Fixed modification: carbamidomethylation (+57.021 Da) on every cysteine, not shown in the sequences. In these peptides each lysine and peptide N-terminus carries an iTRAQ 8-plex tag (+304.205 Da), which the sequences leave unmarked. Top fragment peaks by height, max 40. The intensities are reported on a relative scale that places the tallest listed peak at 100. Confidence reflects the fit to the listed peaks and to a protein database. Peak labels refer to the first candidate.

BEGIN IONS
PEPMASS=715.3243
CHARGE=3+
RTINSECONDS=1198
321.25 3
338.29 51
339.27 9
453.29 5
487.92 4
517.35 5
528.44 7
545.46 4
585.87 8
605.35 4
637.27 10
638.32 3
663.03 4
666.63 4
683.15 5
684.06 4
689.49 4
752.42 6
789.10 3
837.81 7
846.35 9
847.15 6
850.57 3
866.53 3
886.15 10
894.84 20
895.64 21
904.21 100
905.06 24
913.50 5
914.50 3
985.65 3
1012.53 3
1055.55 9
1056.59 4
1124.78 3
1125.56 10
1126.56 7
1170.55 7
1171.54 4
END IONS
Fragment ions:
y2 +YR 338.29
y3 +D 453.29
y7++ 487.92
y8++ +D 545.46
b6 1055.55
b6++ 528.44
b7 +D 1170.55
b7++ 585.87
b10++ +YSR 789.10
b11++ +D 846.35
b12++ +D 904.21
b13++ +Y 985.65
y2-NH3 321.25
b12-H2O++ 894.84
b6 iso1 1056.59
b7 iso1 1171.54
Ranked matches:
1. SW[Dioxidation]SSRDDYSRDDYR 35%
2. none of these 65%

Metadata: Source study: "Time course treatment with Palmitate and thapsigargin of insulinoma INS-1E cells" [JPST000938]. Material from Rattus rattus was analysed. Conditions of this sample: material: INS-1E insulinoma cells; strain: INS-1E. Proteolysis: trypsin. Precursors were fragmented using CID; instrument: LTQ Orbitrap Velos. Fragments were measured at unit resolution, so match them within 0.5 m/z.